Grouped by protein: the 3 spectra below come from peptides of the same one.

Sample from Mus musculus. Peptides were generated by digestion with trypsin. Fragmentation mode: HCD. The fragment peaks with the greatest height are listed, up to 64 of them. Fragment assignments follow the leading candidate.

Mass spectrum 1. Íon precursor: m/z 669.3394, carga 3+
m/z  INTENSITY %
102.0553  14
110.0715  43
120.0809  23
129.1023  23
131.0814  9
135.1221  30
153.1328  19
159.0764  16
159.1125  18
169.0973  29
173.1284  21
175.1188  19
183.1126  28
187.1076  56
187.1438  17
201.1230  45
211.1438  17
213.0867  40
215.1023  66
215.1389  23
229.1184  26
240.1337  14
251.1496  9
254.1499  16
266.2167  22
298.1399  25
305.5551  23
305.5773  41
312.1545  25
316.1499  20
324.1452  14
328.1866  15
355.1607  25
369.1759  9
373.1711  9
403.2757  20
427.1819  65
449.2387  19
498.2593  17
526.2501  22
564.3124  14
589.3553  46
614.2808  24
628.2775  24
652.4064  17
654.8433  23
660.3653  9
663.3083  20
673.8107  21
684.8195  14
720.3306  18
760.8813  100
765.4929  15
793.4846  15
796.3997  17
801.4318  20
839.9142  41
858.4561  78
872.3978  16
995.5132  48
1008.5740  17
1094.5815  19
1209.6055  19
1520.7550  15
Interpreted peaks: 153.1328 is y1 +K(+6), 266.2167 is y2 +L, 403.2757 is y3 +H, 589.3553 is y4 +W, 801.4318 is y6 +PD, 858.4561 is y7 +G, 995.5132 is y8 +H, 498.2593 is y8²⁺, 1094.5815 is y9 +V, 1209.6055 is y10 +D, 654.8433 is y11²⁺ +V, 1520.7550 is y13 +PD, 760.8813 is y13²⁺, 796.3997 is y14²⁺ +A, 839.9142 is y15²⁺ +S, 215.1023 is b2 +VD, 328.1866 is b3 +I, 135.1221 is y1-H2O, 187.1076 is a2, 131.0814 is SA-CO internal, 159.0764 is SA internal, 169.0973 is AP internal, 173.1284 is IS-CO internal, 183.1126 is IS-H2O internal, 201.1230 is IS internal, 213.0867 is PD internal, 229.1184 is DI internal, 251.1496 is HL internal, 298.1399 is DIS-H2O internal, 312.1545 is PDV internal, 316.1499 is DIS internal, 324.1452 is WH internal, 427.1819 is PDVD internal, 526.2501 is PDVDV internal, 663.3083 is PDVDVH internal, 110.0715 is imm(H)
ID: VDISAPDVDVHGPDWHLK(+6) (near certain, 99%)

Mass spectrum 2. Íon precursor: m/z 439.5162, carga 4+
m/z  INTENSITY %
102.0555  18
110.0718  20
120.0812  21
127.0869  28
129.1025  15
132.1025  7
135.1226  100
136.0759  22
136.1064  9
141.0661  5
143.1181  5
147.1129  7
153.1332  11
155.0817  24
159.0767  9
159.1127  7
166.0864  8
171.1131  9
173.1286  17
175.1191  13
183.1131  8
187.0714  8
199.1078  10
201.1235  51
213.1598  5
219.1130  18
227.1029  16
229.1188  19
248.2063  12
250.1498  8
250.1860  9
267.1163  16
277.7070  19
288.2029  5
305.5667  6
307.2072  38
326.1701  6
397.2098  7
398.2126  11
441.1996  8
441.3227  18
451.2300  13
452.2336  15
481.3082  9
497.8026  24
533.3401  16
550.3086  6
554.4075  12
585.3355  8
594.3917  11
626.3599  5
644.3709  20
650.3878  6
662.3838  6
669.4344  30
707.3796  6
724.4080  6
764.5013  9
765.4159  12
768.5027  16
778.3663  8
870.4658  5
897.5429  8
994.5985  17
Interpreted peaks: 153.1332 is y1 +K(+6), 250.1860 is y2 +P, 307.2072 is y3 +G, 441.3227 is y4 +K(+6), 554.4075 is y5 +I, 277.7070 is y5²⁺, 669.4344 is y6 +D, 768.5027 is y7 +V, 897.5429 is y8 +E, 994.5985 is y9 +P, 497.8026 is y9²⁺, 229.1188 is b2 +VE, 662.3838 is b6, 135.1226 is y1-H2O, 136.1064 is y1-NH3, 644.3709 is b6-H2O, 201.1235 is a2, 326.1701 is VPE internal, 441.1996 is PEVD internal, 102.0555 is imm(E)
ID: VEGEIK(+6)VPEVDIK(+6)GPK(+6) (near certain, 99%)

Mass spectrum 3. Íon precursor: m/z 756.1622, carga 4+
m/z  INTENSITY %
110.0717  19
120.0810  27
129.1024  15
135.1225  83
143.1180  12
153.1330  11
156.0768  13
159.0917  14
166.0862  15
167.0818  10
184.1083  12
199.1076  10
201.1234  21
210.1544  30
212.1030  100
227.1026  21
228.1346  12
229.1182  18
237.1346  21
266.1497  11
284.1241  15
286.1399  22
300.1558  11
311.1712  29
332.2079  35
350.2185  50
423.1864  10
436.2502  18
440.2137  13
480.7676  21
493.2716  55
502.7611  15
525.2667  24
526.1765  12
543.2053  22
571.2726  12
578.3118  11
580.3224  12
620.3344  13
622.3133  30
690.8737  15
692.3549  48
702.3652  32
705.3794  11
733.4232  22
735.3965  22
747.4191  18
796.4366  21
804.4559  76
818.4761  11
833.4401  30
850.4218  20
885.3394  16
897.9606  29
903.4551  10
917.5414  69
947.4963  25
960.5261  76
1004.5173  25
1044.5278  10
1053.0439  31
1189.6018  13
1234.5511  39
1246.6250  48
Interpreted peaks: 153.1330 is y1 +K(+6), 210.1544 is y2 +G, 436.2502 is y4 +PE, 493.2716 is y5 +G, 622.3133 is y6 +E, 735.3965 is y7 +I, 850.4218 is y8 +D, 1189.6018 is y11 +PEI, 1246.6250 is y12 +G, 690.8737 is y13²⁺ +K(+6), 747.4191 is y14²⁺ +L, 833.4401 is y16²⁺ +GD, 897.9606 is y17²⁺ +E, 947.4963 is y18²⁺ +V, 1004.5173 is y19²⁺ +N, 1053.0439 is y20²⁺ +P, 702.3652 is y20³⁺, 620.3344 is b6, 733.4232 is b7 +L, 804.4559 is b8 +A, 917.5414 is b9 +L, 135.1225 is y1-H2O, 1044.5278 is y20-NH3²⁺, 284.1241 is GPE internal, 286.1399 is VEG internal, 300.1558 is DLA internal, 311.1712 is PNV internal, 440.2137 is PNVE internal
ID: VK(+6)GDVDLALPNVEGDLK(+6)GPEIDIEGPEGK(+6) (near certain, 99%)

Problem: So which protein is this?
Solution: AHNAK nucleoprotein (Ahnak, E9Q616).